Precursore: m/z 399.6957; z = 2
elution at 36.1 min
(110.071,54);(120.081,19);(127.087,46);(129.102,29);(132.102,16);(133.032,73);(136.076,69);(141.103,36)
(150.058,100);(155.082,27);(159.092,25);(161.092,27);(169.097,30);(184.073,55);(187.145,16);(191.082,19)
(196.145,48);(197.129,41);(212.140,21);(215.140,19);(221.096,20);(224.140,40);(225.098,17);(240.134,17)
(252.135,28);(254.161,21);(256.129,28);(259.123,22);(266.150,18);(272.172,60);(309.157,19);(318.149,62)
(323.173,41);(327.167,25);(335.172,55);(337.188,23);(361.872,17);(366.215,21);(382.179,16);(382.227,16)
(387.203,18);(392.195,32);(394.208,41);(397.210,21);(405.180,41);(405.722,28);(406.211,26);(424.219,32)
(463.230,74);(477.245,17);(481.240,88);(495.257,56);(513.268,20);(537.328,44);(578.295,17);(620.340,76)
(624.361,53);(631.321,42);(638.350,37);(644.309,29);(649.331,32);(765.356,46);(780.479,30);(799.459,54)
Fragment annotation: 150.058 = y1, 221.096 = y2, 318.149 = y3, 405.180 = y4, 644.309 = y7, 155.082 = b2, 252.135 = b3, 323.173 = b4, 394.208 = b5, 481.240 = b6, 578.295 = b7, 649.331 = b8, 463.230 = b6-18, 631.321 = b8-18, 127.087 = a2, 224.140 = a3, 366.215 = a5, 240.134 = int. PAA, 256.129 = int. ASP, 266.150 = int. PPA, 327.167 = int. PAAS, 337.188 = int. PPAA, 424.219 = int. PPAAS, 495.257 = int. PAASPA
Proposed sequence: GPPAASPAM
Match confidence: 99%
Elemental formula: C34H55N9O11S
Theoretical neutral mass: 797.3742 Da
Bonds covered: 7 of 8
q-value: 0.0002
Organism: Homo sapiens
Order taken from the database: G1-P2

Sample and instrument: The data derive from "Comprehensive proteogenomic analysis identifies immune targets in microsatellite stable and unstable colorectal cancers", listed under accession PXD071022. The sample under study is from Homo sapiens. Experimental condition: material: primary tumor tissue (colon); clinical group: gastrointestinal stromal tumor; extract: HLA class I peptides (W6/32 immunoprecipitation). These are peptides measured without any protease digest. Data acquired on Orbitrap Ascend.